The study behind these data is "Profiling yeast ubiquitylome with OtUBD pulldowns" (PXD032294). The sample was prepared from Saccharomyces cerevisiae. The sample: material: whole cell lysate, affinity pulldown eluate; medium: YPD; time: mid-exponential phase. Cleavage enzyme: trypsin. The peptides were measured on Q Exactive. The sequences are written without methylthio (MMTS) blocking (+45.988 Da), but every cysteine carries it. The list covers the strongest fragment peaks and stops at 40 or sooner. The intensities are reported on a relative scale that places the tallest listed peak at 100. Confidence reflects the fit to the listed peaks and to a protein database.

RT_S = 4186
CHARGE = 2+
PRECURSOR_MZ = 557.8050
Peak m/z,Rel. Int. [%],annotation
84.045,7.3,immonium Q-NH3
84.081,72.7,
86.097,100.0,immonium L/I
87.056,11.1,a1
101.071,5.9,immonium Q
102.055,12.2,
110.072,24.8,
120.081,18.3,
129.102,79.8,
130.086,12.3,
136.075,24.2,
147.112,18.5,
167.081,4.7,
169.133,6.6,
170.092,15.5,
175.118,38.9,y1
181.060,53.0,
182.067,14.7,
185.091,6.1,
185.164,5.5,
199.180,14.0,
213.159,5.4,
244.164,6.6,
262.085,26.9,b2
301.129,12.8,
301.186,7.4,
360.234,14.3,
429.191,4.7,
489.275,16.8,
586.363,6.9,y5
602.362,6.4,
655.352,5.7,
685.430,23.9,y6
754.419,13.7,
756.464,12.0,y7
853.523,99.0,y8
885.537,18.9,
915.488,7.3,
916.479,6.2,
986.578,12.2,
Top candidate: NM[Oxidation]PAVQVALR
Chance of being right: 99%
Modified residues: oxidation on M2; Formula: C47H83N15O14S; Calculated mass: 1113.5965 Da; Error: -0.9 ppm; Explained intensity: 39%; Backbone bonds with an ion: 5 of 9; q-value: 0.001; Source protein: DNA polymerase alpha catalytic subunit A (POL1, P13382); Taxon: Saccharomyces cerevisiae; Order not shown by the fragments: N1-M2, Q6-L9
Probably co-isolated: LLYHQVPSEIEGKR (3+, m/z 556.97): y3 at 360.234; y4 at 489.275; y5 at 602.362; b5 at 655.352; b6 at 754.419; y8 at 915.488